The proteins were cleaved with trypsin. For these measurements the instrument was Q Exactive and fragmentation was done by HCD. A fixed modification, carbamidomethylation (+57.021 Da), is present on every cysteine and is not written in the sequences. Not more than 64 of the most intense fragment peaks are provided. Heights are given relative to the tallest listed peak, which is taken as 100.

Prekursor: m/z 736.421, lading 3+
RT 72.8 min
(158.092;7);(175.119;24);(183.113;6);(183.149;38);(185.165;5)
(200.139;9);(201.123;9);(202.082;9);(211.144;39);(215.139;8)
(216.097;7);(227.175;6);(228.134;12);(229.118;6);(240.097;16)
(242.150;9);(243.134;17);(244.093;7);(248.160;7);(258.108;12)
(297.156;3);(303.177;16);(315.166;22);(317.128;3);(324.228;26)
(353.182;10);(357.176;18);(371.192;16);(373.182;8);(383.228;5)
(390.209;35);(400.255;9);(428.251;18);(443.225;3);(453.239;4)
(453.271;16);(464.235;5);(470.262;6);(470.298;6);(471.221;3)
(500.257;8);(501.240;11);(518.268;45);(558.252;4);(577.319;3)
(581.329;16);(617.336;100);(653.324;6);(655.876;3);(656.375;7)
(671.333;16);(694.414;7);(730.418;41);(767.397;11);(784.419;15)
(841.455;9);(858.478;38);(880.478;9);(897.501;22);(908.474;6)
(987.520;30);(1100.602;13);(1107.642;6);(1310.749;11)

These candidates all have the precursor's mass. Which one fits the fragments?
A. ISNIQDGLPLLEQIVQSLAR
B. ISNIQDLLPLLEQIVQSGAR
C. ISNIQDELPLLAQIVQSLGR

The answer is B.

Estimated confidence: 0.99
Peaks accounted for: y1-NH3 158.092, y1 175.119, b2-H2O 183.113, int LP-CO 183.149, int NI-CO 200.139, b2 201.123, int SN 202.082, int LP 211.144, int LE-CO 215.139, int QS 216.097, int LL 227.175, int NI 228.134, int DL 229.118, int EQ-H2O 240.097, int IQ 242.150, int LE 243.134, int QD 244.093, int EQ 258.108, b3-H2O 297.156, y3 303.177, b3 315.166, int LLP 324.228, int LEQ-H2O 353.182, int IQD 357.176, int LEQ 371.192, y4-NH3 373.182, y4 390.209, a4 400.255, b4 428.251, int SNIQ 443.225, int PLLE 453.271, int IQDL 470.262, int NIQD 471.221, y5-H2O 500.257, y5-NH3 501.240, y5 518.268, int PLLEQ 581.329, y6 617.336, b6-H2O 653.324, y12^2 655.876, b6 671.333, int PLLEQI 694.414, y7 730.418, b7-NH3 767.397, b7 784.419, y8-NH3 841.455, y8 858.478, b8-NH3 880.478, b8 897.501, y9 987.520, y10 1100.602, b10 1107.642, y12 1310.749